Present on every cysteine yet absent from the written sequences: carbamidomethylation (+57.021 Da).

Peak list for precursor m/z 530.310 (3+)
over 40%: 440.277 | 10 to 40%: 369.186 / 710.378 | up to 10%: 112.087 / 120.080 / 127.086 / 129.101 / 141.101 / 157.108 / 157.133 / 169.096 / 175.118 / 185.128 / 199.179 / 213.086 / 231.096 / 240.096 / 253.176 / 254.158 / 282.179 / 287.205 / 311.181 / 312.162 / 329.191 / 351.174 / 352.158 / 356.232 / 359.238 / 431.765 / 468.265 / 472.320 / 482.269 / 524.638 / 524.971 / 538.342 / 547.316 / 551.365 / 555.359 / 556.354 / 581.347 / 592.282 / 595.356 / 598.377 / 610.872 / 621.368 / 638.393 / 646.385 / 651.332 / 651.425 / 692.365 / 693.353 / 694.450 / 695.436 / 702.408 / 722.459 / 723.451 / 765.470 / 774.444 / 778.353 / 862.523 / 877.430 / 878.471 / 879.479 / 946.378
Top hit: RPDIIDPAILRPGR
Certainty: low, 40%
Alternatives: RPDILDPALLRPGR (low, 40%); RPDLLDPALLRPGR (very low, 15%); RPDLIDPALLRPGR (very low, 5%)
The I/L forms fit the peaks equally well.
Precursor neutral mass: 1587.908 Da
Fragment assignments (first sequence): 440.277 y8++, 710.378 b6, 369.186 b3, 329.191 y3, 693.353 b6-NH3, 169.096 PA internal, 254.158 b2, 175.118 y1, 581.347 y5-NH3, 482.269 b4, 431.765 y8-NH3++, 141.101 PA-CO internal, 765.470 y7-NH3, 213.086 PD internal, 610.872 y11++, 157.108 y1-H2O, 595.356 b5, 551.365 PAILR internal, 282.179 PAI internal, 692.365 b6-H2O, 185.128 AI internal, 157.133 AI-CO internal, 524.971 parent-NH3+++ 13C, 352.158 b3-NH3, 598.377 y5, 524.638 parent-NH3+++, 312.162 y3-NH3, 112.087 imm(R-NH3), 311.181 y3-H2O, 651.332 PDIIDP internal, 356.232 y6++, 351.174 b3-H2O, 878.471 b8, 468.265 y4-NH3, 862.523 y8-NH3

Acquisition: In terms of species, the sample is from Homo sapiens. Note that fragmentation was by HCD.